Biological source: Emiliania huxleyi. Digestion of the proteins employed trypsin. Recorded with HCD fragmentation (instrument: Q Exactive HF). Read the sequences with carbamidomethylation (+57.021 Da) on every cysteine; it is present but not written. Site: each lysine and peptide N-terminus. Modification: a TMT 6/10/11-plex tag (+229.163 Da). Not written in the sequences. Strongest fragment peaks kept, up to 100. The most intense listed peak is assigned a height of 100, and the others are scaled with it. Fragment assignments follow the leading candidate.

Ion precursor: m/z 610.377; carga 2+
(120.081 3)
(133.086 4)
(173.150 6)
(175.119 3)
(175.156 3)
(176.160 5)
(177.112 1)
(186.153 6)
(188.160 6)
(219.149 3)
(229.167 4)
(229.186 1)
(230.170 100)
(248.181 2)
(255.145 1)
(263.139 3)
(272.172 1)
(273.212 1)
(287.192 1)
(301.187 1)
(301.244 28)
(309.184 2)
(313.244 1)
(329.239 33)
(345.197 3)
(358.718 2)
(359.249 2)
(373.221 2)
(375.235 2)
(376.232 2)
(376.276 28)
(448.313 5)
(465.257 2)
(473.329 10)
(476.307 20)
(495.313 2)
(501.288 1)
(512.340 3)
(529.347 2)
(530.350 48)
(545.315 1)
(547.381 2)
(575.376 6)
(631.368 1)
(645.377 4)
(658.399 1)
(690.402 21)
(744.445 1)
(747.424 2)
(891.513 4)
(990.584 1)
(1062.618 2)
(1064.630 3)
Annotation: 376.276 [y1], 473.329 [y2], 530.350 [y3], 645.377 [y4], 744.445 [y5], 891.513 [y6], 329.239 [b1], 476.307 [b2], 575.376 [b3], 690.402 [b4], 747.424 [b5], 359.249 [y1-NH3], 512.340 [y3-H2O], 301.244 [a1], 448.313 [a2], 547.381 [a3], 120.081 [immonium F], 230.170 [cleaved tag]
Peptide: VFVDGPK
Probability: 0.99
Modified residues: only the fixed ones
Elemental formula: C52[13C]8H96N10[15N]2O14
Monoisotopic mass: 1218.7378 Da
Intensity explained: 79%
From protein: Large ribosomal subunit protein uL6c (rpl6, Q4G353)
Position in protein: 24-30
Organism: Emiliania huxleyi